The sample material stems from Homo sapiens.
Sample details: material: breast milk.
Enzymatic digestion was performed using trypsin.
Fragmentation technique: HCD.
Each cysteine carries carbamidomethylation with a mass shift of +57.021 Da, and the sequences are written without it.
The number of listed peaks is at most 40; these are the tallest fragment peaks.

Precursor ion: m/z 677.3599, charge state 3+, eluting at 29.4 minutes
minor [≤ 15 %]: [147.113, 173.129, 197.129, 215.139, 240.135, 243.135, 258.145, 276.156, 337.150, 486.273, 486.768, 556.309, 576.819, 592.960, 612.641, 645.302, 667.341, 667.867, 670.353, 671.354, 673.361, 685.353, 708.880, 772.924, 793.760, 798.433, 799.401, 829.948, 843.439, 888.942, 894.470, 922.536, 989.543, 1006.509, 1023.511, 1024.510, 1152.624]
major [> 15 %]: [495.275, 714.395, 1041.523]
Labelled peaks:
147.113	y1
215.139	a2
243.135	b2
258.145	y2-H2O
276.156	y2
486.273	y8-H2O^2+
495.275	y8^2+
667.341	b6-H2O
671.354	p-H2O^3+
673.361	y11^2+
685.353	b6
708.880	y12^2+
714.395	internal-PRLFAE
772.924	y13^2+
798.433	b7
829.948	y14^2+
894.470	y15^2+
989.543	y8
1023.511	b9-H2O
1024.510	b9-H2O isotope
1041.523	b9
Call: EIENKAIQDPRLFAEEK (prob. 0.99)
Modifications: none | Calculated mass: 2029.0480 Da | Error: +4.8 ppm | Share of listed intensity explained: 76% | Source protein: Polymeric immunoglobulin receptor (PIGR, P01833) | Protein positions: 593-609 | Taxon: Homo sapiens